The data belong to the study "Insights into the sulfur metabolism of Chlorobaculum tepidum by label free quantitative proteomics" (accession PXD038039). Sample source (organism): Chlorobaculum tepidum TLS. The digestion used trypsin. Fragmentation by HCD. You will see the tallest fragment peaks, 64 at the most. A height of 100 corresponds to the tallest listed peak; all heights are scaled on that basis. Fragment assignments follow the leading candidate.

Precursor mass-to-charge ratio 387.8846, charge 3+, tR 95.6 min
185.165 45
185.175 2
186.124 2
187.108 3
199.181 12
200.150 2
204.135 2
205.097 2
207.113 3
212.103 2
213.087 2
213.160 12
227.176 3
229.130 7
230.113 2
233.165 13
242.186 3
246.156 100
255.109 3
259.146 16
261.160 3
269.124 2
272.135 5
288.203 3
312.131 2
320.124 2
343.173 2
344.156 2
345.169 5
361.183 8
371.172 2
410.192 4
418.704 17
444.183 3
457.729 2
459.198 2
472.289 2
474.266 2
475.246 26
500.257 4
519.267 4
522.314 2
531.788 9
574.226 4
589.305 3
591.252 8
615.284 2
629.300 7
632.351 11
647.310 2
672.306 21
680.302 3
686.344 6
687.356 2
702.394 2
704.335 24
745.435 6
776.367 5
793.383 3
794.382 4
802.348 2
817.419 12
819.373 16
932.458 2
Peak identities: y2 +AR at 246.156 | y3 +D at 361.183 | y4++ +R at 259.146 | y6++ +GD at 345.169 | y7++ +F at 418.704 | y8++ +L at 475.246 | y9++ +L at 531.788 | b2 +VL at 213.160 | y2-NH3 at 229.130 | y3-H2O at 343.173 | y3-NH3 at 344.156 | y4-NH3 at 500.257 | y5-NH3 at 615.284 | y6-NH3 at 672.306 | y7-NH3 at 819.373 | y7-NH3++ at 410.192 | y8-NH3 at 932.458 | a2 at 185.165 | int(LL-CO) at 199.181 | int(FG) at 205.097 | int(LL) at 227.176 | int(LF-CO) at 233.165 | int(LF) at 261.160 | int(DR) at 272.135 | int(FGD) at 320.124 | int(GDRD) at 444.183
Interpretation: VLLFGDRDAR 99%
PTMs: none; Chemical formula: C51H84N16O15; Monoisotopic mass: 1160.6302 Da; Precursor error: +1.5 ppm; Measured neutral mass: 1160.632 Da